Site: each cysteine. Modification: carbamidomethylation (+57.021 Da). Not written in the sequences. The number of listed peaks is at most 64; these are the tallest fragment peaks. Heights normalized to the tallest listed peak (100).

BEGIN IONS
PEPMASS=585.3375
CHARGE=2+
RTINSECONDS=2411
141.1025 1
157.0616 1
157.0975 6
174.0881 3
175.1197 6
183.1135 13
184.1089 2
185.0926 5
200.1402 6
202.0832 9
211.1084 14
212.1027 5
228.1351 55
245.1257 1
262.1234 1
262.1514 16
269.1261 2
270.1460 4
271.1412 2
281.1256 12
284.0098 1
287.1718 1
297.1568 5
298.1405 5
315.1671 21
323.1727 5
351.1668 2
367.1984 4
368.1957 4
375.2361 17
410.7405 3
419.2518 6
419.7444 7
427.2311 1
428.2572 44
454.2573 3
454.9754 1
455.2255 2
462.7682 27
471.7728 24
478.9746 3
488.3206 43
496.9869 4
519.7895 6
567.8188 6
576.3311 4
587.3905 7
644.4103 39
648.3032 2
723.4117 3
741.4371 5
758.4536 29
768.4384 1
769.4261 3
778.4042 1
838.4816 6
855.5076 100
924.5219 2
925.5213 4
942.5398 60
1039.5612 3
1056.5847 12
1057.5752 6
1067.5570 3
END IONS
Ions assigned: 157.0975 = internal GV, 174.0881 = internal NS-CO, 175.1197 = y1, 184.1089 = internal PN-CO, 185.0926 = internal SP, 200.1402 = a2, 202.0832 = internal NS, 211.1084 = b2-NH3, 212.1027 = internal PN, 228.1351 = b2, 245.1257 = y2-NH3, 262.1514 = y2, 269.1261 = internal PNG, 271.1412 = internal NGV, 287.1718 = a3, 297.1568 = b3-H2O, 298.1405 = b3-NH3, 315.1671 = b3, 368.1957 = internal PNGV, 375.2361 = y3, 419.2518 = y8-H2O^2+, 419.7444 = y8-NH3^2+, 428.2572 = y8^2+, 462.7682 = y9-H2O^2+, 471.7728 = y9^2+, 488.3206 = y4, 519.7895 = y10-H2O^2+, 576.3311 = precursor-H2O^2+, 587.3905 = y5, 644.4103 = y6, 758.4536 = y7, 778.4042 = b8-NH3, 838.4816 = y8-NH3, 855.5076 = y8, 924.5219 = y9-H2O, 925.5213 = y9-NH3, 942.5398 = y9, 1039.5612 = y10-NH3, 1056.5847 = y10
Suggested sequence: LNSPNGVLLSR
How sure: near certain, 99%
Mods: none
Chemical formula: C50H88N16O16
Theoretical neutral mass: 1168.6564 Da
Protein: Semaphorin-6D (SEMA6D, Q8NFY4)
Measured neutral mass: 1168.660 Da
Residues whose order the peaks leave open: none

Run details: Source species: Homo sapiens. MS/MS fragmentation: HCD.